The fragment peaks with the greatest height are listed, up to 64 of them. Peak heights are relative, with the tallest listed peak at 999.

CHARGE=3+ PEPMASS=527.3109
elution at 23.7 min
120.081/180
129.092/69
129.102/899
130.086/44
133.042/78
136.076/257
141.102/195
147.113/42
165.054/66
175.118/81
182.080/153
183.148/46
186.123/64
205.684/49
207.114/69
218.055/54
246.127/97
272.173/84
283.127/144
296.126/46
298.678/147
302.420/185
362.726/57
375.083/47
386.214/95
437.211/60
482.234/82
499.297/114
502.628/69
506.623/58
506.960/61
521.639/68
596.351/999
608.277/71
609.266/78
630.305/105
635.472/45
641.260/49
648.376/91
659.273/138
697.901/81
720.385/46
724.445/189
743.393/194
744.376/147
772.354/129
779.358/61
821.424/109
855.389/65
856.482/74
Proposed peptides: {"K[+57.0215]VESELIKPINPR": "likely, 80%", "none of these": "long shot, 20%"}
Measured neutral mass: 1578.911 Da
Peaks accounted for:
ion	m/z
y1	175.118
y2	272.173
y3	386.214
y4	499.297
y5	596.351
y5++	298.678
y6	724.445
y6++	362.726
y11++	648.376
y12++	697.901
b5	630.305
b6	743.393
b7	856.482
prec-NH3+++	521.639

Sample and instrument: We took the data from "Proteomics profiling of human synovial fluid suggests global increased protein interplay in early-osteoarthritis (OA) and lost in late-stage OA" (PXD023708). The biological material was derived from Homo sapiens. The sample: material: synovial fluid; clinical group: knee osteoarthritis. Cleavage enzyme: trypsin. Spectra were recorded on Q Exactive HF-X using HCD fragmentation.